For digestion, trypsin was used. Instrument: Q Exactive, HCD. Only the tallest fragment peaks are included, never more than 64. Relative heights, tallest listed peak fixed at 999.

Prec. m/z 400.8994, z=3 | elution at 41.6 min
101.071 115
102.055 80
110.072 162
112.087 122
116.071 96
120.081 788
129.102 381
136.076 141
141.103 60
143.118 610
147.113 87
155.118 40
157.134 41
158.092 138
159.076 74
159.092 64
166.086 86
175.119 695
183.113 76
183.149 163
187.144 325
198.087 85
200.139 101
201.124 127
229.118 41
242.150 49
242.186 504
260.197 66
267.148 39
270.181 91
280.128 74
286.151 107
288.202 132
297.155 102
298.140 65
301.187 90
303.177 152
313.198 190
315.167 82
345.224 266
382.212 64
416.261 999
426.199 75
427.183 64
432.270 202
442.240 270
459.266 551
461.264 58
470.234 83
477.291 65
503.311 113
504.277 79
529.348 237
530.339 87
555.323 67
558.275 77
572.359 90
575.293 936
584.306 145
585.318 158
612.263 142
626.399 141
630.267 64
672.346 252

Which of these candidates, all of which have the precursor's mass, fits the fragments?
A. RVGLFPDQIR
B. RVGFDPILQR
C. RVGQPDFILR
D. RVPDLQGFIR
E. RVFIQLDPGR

B
b and y ion matches: 4 for A, 8 for B, 3 for C, 2 for D and 1 for E.

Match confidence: 0.99
Annotation: Imm-Q = 101.07 | Imm-R-NH3 = 112.09 | b_2-NH3^2+ = 120.08 | y_1-NH3 = 158.09 | y_1 = 175.12 | LQ internal = 242.15 | y_2-NH3 = 286.15 | y_2 = 303.18 | b_3 = 313.20 | y_3 = 416.26 | y_4 = 529.35 | b_5 = 575.29 | y_5 = 626.40 | b_6 = 672.35